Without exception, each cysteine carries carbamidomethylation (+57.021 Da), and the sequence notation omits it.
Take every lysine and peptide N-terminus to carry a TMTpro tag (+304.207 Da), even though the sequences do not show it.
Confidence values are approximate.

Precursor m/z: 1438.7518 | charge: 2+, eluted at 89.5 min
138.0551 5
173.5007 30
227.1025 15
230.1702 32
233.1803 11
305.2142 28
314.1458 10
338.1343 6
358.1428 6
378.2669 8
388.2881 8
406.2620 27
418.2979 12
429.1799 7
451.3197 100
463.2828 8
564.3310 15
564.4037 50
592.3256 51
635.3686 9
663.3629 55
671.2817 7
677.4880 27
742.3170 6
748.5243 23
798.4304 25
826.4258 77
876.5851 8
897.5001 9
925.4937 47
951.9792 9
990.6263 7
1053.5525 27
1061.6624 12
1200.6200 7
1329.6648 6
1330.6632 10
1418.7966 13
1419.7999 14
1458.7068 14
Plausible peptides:
#1 TGEAYVQFEEPEMANQALLK, 99%
Modifications: only the fixed ones | Elemental formula: C116[13C]14H204N26[15N]4O40S | Precursor mass error: -1.1 ppm | Matched intensity: 86% | Protein match: G-rich sequence factor 1 (Grsf1, A0A8I6G4I5) | Location: 435-454
Annotation:
138.0551 5 none
173.5007 30 none
227.1025 15 EP internal
230.1702 32 none
233.1803 11 none
305.2142 28 intact tag
314.1458 10 ANQ internal
338.1343 6 none
358.1428 6 PEM internal
378.2669 8 a1
388.2881 8 none
406.2620 27 b1
418.2979 12 none
429.1799 7 PEMA internal
451.3197 100 y1
463.2828 8 b2
564.3310 15 a3
564.4037 50 y2
592.3256 51 b3
635.3686 9 a4
663.3629 55 b4
671.2817 7 PEMANQ internal
677.4880 27 y3
742.3170 6 none
748.5243 23 y4
798.4304 25 a5
826.4258 77 b5
876.5851 8 y5
897.5001 9 a6
925.4937 47 b6
951.9792 9 none
990.6263 7 y6
1053.5525 27 b7
1061.6624 12 y7
1200.6200 7 b8
1329.6648 6 b9
1330.6632 10 b9 13C
1418.7966 13 y10
1419.7999 14 y10 13C
1458.7068 14 b10

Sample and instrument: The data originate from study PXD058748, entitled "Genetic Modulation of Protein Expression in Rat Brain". Source organism: Rattus norvegicus. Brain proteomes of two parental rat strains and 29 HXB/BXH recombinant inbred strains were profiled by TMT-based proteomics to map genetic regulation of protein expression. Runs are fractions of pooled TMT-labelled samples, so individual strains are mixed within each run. Experimental condition: material: whole brain. Digestion protease: trypsin. Mass spectrometer: Orbitrap Fusion. Fragmentation method: HCD.